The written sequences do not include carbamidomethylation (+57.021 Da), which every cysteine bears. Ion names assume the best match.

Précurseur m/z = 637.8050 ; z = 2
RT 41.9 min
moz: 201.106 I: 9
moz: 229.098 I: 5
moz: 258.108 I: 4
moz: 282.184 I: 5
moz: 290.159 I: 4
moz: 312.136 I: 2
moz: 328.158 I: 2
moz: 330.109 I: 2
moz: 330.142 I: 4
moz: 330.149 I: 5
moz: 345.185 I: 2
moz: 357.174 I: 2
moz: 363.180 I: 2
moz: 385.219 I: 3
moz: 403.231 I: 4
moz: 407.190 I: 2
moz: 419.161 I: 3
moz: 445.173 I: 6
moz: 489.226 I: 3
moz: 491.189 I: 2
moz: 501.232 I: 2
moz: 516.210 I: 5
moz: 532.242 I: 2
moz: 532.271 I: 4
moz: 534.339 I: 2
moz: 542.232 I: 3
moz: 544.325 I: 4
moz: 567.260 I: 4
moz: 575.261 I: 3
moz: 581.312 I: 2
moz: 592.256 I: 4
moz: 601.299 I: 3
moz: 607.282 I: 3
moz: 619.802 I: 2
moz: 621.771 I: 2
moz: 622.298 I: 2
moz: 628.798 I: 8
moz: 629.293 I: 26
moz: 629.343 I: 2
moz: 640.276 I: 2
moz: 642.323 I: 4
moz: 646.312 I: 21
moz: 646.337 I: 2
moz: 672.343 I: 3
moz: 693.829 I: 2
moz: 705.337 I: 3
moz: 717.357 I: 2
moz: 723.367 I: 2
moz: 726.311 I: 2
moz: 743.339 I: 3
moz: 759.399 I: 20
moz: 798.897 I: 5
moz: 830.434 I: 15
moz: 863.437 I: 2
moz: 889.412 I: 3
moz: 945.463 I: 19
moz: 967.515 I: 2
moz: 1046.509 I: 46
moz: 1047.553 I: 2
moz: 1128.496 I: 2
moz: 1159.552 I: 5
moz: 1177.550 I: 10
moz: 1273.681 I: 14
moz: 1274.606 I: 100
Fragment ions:
403.231: y3
532.271: y4
646.312: y5
759.399: y6
830.434: y7
945.463: y8
1046.509: y9
1177.550: y10
229.098: b2
330.149: b3
445.173: b4
516.210: b5
629.293: b6
743.339: b7
1128.496: b10
385.219: y3-H2O
1159.552: y10-H2O
312.136: b3-H2O
726.311: b7-NH3
201.106: a2
601.299: a6
628.798: p-H2O^2
1274.606: p
258.108: EQ internal
357.174: LNE internal
419.161: MTDA internal
Candidate: PMTDALNEQQK (prob. 99%)
Explained intensity: 75%
Bond coverage: 9 of 10
Measured neutral mass: 1273.595 Da
Cleavage: one end was not made by the enzyme
Order not fixed by the main ion series: none

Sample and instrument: Species: Caulobacter vibrioides NA1000. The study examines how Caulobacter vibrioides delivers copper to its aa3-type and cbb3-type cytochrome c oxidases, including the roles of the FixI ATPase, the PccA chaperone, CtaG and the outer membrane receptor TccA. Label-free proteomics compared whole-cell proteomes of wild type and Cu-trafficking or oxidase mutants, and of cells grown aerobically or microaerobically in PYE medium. Conditions of this sample: strain: NA1000; material: whole cells. For digestion, trypsin was used. Instrument | timsTOF Pro.